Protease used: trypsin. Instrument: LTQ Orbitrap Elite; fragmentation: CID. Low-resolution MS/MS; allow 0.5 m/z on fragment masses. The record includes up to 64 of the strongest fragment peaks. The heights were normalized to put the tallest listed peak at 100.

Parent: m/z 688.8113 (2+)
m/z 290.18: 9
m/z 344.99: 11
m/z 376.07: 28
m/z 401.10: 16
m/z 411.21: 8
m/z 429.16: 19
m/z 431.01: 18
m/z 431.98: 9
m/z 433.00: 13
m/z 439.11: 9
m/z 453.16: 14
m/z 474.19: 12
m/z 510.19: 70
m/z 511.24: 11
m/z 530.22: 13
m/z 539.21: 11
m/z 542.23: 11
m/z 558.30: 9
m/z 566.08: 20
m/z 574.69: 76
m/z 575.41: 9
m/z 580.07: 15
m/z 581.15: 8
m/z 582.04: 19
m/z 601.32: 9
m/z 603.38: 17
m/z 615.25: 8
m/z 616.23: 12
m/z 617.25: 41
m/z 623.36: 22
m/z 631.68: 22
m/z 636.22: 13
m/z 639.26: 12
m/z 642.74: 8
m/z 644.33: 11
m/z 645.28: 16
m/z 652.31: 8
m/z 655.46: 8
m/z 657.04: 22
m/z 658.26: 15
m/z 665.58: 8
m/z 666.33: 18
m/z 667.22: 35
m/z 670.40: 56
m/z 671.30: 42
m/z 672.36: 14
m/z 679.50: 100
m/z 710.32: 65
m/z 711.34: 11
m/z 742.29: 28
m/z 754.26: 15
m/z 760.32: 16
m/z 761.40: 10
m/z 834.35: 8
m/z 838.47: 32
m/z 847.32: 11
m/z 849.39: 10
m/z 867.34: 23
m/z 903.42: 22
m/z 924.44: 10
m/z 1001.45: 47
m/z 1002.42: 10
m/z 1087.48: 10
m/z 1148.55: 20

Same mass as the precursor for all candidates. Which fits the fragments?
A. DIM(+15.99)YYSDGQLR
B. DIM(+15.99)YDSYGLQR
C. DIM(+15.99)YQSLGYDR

Option C, DIM(+15.99)YQSLGYDR. Count the b and y ions that match: 7 for A, 8 for B and 17 for C.

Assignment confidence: near certain, 99%
Fragment matches: 290.18 y2; 376.07 b3; 453.16 y3; 510.19 y4; 539.21 b4; 574.69 y9^2; 623.36 y5; 639.26 a5; 667.22 b5; 679.50 prec-H2O^2; 710.32 y6; 711.34 y6 isotope; 754.26 b6; 838.47 y7; 849.39 b7-H2O; 867.34 b7; 924.44 b8; 1001.45 y8; 1002.42 y8 isotope; 1087.48 b9; 1148.55 y9